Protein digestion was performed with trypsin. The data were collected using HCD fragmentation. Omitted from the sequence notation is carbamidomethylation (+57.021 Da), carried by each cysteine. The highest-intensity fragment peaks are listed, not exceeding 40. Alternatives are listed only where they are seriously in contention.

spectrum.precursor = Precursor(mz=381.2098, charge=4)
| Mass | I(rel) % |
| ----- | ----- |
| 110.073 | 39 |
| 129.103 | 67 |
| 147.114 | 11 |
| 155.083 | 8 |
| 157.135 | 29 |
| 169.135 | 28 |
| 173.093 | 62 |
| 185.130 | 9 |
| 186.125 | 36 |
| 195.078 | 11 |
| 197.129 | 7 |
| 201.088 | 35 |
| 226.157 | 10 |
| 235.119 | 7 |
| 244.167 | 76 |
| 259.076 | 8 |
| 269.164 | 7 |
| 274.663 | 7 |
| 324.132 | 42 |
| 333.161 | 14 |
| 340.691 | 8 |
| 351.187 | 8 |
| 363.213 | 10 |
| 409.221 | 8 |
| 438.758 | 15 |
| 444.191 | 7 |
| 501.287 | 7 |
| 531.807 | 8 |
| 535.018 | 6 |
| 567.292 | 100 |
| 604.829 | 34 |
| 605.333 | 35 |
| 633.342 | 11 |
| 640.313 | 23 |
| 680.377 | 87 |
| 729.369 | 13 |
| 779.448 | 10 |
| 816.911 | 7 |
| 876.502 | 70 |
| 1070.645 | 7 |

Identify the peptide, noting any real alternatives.
IAEM[+15.9949]GKPVLGEHPK
Assignment confidence: very high, 99%

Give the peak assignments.
y1 +K at 147.114, y2 +P at 244.167, y5 +GEH at 567.292, y6 +L at 680.377, y6²⁺ at 340.691, y7 +V at 779.448, y8 +P at 876.502, y8²⁺ at 438.758, y11²⁺ +M[+15.9949]GK at 604.829, b2 +IA at 185.130, y1-H2O at 129.103, y2-H2O at 226.157, y3-H2O at 363.213, a2 at 157.135, int(PV-CO) at 169.135, int(AE-CO) at 173.093, int(GK) at 186.125, int(PV) at 197.129, int(AE) at 201.088, int(HP) at 235.119, int(GEH) at 324.132, int(M[+15.9949]GK) at 333.161, int(PVLGEH) at 633.342, immonium H at 110.073, y11²⁺+i at 605.333